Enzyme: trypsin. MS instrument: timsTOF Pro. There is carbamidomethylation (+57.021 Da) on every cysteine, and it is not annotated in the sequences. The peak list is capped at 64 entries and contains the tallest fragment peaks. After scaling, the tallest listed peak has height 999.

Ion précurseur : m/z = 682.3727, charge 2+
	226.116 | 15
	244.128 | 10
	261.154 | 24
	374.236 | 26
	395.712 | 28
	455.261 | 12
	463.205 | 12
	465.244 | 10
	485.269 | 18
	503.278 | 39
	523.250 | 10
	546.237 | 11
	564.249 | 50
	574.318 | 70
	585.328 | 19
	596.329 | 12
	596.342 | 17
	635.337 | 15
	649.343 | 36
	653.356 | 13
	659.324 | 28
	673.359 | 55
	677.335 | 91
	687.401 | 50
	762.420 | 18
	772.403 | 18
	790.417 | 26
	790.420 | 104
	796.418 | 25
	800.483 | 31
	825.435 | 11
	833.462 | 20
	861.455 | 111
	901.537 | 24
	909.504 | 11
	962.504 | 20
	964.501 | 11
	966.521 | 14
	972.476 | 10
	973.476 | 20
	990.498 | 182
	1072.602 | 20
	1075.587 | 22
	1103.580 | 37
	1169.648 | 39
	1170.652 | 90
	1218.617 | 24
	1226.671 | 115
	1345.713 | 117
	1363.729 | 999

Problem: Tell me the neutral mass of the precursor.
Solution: From (m/z − 1.00728) × 2 we get 1362.731 Da.

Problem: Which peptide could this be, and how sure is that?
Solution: HGPGNTLLAEINK, 0.90; else HGPGNTLIAEINK, 0.10
The I/L forms fit the peaks equally well.

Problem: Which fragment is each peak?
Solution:
m/z 1363.73: precursor
m/z 990.50: b10
m/z 1226.67: y12
m/z 861.46: b9
m/z 790.42: b8
m/z 677.34: b7
m/z 574.32: y5
m/z 673.36: precursor-18^2+
m/z 687.40: y6
m/z 564.25: b6
m/z 1169.65: y11
m/z 503.28: y4
m/z 1103.58: b11
m/z 649.34: a7
m/z 800.48: y7
m/z 659.32: b7-18
m/z 395.71: b8^2+
m/z 374.24: y3
m/z 261.15: y2
m/z 901.54: y8
m/z 1075.59: a11
m/z 1072.60: y10
m/z 973.48: b10-17
m/z 833.46: a9
m/z 962.50: a10
m/z 585.33: y11^2+
m/z 762.42: a8
m/z 485.27: y4-18
m/z 772.40: b8-18
m/z 596.34: int. PGNTLL
m/z 463.21: b5
m/z 546.24: b6-18
m/z 972.48: b10-18
m/z 244.13: y2-17

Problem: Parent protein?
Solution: Immunoglobulin domain-containing protein (A0A8C1ZJ32, Cyprinus carpio), residues 10 to 22; it is shared, with other genes numbering 7.

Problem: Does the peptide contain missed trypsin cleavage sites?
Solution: No site was missed.

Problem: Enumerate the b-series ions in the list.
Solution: b5, b6, b7, b8, b9, b10 and b11.